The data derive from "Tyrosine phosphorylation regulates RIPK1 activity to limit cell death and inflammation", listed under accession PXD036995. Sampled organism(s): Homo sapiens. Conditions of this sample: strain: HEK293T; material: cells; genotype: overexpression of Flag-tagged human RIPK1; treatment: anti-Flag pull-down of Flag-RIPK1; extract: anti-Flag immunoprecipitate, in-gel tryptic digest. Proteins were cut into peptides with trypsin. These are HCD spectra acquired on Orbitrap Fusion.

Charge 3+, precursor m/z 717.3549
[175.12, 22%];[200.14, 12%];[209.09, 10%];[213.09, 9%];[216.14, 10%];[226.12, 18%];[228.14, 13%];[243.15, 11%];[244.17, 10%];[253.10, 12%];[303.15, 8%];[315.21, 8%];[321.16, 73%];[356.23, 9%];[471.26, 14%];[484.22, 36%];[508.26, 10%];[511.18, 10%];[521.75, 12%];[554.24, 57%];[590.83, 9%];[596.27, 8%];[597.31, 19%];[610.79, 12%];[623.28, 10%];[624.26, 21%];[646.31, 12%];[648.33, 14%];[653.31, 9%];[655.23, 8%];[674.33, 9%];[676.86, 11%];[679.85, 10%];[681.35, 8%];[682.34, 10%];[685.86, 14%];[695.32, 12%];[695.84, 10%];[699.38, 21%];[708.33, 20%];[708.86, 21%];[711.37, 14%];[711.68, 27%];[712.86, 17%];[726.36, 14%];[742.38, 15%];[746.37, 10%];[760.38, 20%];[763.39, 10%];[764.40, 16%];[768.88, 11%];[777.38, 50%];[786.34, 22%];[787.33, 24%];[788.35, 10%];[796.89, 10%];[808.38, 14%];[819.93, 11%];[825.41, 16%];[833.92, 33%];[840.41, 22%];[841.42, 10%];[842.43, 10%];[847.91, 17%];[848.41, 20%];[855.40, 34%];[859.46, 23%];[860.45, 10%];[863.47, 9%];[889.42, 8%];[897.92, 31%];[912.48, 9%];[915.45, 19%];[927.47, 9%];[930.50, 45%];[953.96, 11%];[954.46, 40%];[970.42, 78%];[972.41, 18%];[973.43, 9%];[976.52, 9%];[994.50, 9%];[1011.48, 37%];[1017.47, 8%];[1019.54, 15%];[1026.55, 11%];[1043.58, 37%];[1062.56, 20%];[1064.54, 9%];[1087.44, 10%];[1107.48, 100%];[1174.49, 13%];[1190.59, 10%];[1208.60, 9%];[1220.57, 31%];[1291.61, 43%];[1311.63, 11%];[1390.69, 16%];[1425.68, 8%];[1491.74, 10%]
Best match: KNLDSTTVAIHDEEIYC[Propionamide]K 0.75; else other 0.25
Observed mass: 2149.043 Da
Matched peaks: 200.14 -> int. NL-CO, 226.12 -> b2-NH3, 228.14 -> int. NL, 243.15 -> b2, 253.10 -> int. HD, 303.15 -> y2-H2O, 321.16 -> y2, 356.23 -> b3, 471.26 -> b4, 484.22 -> y3, 511.18 -> int. HDEE, 554.24 -> y8++, 590.83 -> b11++, 597.31 -> y4, 610.79 -> y9++, 646.31 -> y10++, 648.33 -> b12++, 695.84 -> y11++, 708.33 -> y5-H2O, 711.37 -> precursor-H2O+++, 711.68 -> precursor-NH3+++, 712.86 -> b13++, 726.36 -> y5, 742.38 -> b7-H2O, 746.37 -> y12++, 760.38 -> b7, 768.88 -> b14-NH3++, 777.38 -> b14++, 796.89 -> y13++, 825.41 -> b15-NH3++, 833.92 -> b15++, 840.41 -> y14++, 842.43 -> b8-NH3, 855.40 -> y6, 859.46 -> b8, 889.42 -> y15-NH3++, 897.92 -> y15++, 912.48 -> b9-H2O, 915.45 -> b16++, 930.50 -> b9, 954.46 -> y16++, 970.42 -> y7, 1011.48 -> y17++, 1026.55 -> b10-NH3, 1043.58 -> b10, 1107.48 -> y8, 1220.57 -> y9, 1291.61 -> y10, 1390.69 -> y11, 1491.74 -> y12